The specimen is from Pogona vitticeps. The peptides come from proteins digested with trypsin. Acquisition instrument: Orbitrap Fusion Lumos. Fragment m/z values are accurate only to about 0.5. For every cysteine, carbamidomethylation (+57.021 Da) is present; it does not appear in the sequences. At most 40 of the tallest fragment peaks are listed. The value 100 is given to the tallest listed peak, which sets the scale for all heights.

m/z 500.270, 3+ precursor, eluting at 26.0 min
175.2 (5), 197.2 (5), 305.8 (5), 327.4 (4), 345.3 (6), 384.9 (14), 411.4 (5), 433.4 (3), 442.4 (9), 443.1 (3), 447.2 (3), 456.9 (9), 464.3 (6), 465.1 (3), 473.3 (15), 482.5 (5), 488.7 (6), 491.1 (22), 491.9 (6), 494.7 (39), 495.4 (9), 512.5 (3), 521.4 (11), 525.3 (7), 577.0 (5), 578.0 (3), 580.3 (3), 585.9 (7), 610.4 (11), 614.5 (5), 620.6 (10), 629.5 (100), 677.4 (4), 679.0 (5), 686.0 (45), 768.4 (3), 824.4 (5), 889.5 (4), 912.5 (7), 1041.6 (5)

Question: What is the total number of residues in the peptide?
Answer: 13 residues.

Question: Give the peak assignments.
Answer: y1 +R at 175.2, y3 +VA at 345.3, y4 +K at 473.3, y5 +H at 610.4, y5(2+) at 305.8, y8 +SSQ at 912.5, y8(2+) at 456.9, y9 +E at 1041.6, y9(2+) at 521.4, y10(2+) +E at 585.9, y11(2+) +S at 629.5, y12(2+) +I at 686.0, b8 at 889.5, b12(3+) at 442.4, y11-H2O(2+) at 620.6, precursor-H2O(3+) at 494.7

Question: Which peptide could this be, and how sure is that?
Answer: {"KISEESSQHKVAR": "99%"}

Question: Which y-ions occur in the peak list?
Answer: y1, y3, y4, y5, y8, y9, y10, y11 and y12.

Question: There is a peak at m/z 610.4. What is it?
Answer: m/z 610.4, ion y5, the last 5 residues (HKVAR), charge 1+.

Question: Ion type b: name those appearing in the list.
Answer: b8 and b12.

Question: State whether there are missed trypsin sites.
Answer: Missed sites: 2, after K1 and K10.